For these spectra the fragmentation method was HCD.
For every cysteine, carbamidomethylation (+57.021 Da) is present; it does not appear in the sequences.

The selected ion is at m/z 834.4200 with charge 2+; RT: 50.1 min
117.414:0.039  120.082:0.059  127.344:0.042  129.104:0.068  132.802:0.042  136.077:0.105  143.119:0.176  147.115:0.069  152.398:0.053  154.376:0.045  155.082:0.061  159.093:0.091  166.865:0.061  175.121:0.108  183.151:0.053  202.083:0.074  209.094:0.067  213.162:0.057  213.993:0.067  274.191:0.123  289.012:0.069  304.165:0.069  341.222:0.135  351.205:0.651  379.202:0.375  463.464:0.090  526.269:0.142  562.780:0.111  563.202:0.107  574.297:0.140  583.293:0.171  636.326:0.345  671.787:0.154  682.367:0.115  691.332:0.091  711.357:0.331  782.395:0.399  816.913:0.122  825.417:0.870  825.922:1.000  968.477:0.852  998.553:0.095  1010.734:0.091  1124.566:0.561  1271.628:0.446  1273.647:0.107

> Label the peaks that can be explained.
y(1)+ +R 175.121, y(2)+ +V 274.191, y(5)+ +NGE 574.297, y(6)+ +H 711.357, y(7)+ +A 782.395, y(8)+ +W 968.477, y(10)+ +GV 1124.566, y(10)++ 562.780, y(11)+ +F 1271.628, y(11)++ 636.326, b(2)-H2O+ 209.094, b(4)-H2O+ 379.202, b(5)-H2O+ 526.269, b(6)-H2O+ 583.293, b(7)-H2O+ 682.367, precursor-H2O++ 825.417, precursor-NH3++ 825.922, internal PG 155.082, internal FGV 304.165, imm F 120.082, imm W 159.093

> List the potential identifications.
* EPGLFGVWAHNGEVR: high, 90%

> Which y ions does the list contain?
y1, y2, y5, y6, y7, y8, y10 and y11.

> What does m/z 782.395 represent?
mz=782.395; ion=y(7)+; description=the last 7 residues (AHNGEVR), charge 1+

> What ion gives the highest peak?
m/z 825.922 is labelled precursor-NH3++, which refers to the whole peptide after loss of ammonia.